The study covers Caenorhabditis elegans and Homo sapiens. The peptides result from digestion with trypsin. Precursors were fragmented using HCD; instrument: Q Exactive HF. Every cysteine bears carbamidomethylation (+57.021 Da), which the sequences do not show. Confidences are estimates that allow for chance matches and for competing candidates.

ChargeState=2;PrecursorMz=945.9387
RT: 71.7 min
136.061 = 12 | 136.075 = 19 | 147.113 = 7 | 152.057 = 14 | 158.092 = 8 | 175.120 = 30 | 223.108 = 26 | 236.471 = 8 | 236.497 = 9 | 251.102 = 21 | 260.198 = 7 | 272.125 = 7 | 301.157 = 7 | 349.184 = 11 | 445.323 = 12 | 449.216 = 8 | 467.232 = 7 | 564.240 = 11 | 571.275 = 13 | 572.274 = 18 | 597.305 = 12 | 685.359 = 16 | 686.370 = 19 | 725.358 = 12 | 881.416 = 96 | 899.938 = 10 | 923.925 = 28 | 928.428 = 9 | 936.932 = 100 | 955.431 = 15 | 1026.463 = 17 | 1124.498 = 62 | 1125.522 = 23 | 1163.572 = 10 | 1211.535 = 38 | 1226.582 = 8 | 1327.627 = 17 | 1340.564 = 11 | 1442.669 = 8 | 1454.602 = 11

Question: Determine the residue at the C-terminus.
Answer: Arginine, written R.

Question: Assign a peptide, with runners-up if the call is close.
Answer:
* EYRDTTVAGAVTQ(deam)CYR, fairly confident, 95%

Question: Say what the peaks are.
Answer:
136.08: Imm-Y
158.09: y1-NH3
175.12: y1
449.22: b3
564.24: b4
881.42: y15++
936.93: p-H2O++
955.43: y8
1026.46: y9
1125.52: y10
1163.57: b11
1226.58: y11
1327.63: y12
1442.67: y13

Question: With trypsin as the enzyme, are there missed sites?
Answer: The count is 1, after R3.